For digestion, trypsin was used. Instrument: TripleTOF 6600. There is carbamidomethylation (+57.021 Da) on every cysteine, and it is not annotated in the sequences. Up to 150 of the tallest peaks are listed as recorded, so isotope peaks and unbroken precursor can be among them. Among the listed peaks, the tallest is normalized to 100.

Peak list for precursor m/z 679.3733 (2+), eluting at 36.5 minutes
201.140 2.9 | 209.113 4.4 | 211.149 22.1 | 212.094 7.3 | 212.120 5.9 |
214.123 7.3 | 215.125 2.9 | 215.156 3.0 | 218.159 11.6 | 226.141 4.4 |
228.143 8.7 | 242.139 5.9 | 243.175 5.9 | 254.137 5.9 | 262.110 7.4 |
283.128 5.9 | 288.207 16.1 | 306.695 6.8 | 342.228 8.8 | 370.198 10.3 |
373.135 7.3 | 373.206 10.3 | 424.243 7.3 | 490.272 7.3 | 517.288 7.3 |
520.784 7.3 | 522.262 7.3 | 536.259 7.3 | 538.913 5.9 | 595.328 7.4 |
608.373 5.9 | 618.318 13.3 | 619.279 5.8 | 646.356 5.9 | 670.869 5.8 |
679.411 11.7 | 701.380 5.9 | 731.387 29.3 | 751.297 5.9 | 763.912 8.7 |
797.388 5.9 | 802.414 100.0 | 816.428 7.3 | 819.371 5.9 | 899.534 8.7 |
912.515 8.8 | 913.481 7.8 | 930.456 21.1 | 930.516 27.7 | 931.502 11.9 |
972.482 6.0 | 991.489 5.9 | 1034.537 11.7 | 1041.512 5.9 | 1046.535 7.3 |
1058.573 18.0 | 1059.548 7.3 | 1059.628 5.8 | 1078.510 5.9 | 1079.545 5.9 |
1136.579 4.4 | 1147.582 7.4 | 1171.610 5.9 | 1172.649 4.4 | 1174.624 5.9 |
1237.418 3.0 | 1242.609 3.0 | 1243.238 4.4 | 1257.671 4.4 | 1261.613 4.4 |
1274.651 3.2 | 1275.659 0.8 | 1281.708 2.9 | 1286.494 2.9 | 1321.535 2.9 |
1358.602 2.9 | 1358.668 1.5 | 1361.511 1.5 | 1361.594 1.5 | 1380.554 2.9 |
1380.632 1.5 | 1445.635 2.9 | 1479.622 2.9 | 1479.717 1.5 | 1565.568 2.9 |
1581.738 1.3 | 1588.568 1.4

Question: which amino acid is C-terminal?
R, arginine.

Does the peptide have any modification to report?
None.

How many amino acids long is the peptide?
Length: 12 residues.

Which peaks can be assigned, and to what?
mz,ion
802.414,y7
731.387,y6
930.516,y8
1058.573,y9
288.207,y2
618.318,y5
912.515,y8-H2O
913.481,y8-NH3
520.784,y9-H2O++
490.272,y4
1041.512,y9-NH3
1171.610,y10
670.869,precursor-NH3++

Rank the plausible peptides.
SVIQQALQSDIR (prob. 0.99)

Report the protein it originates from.
Peroxidase (COLO4_29336, A0A1R3HF19), residues 45 to 56.

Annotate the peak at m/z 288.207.
The signal at m/z 288.207 corresponds to y2, namely the last 2 residues (IR), charge 1+.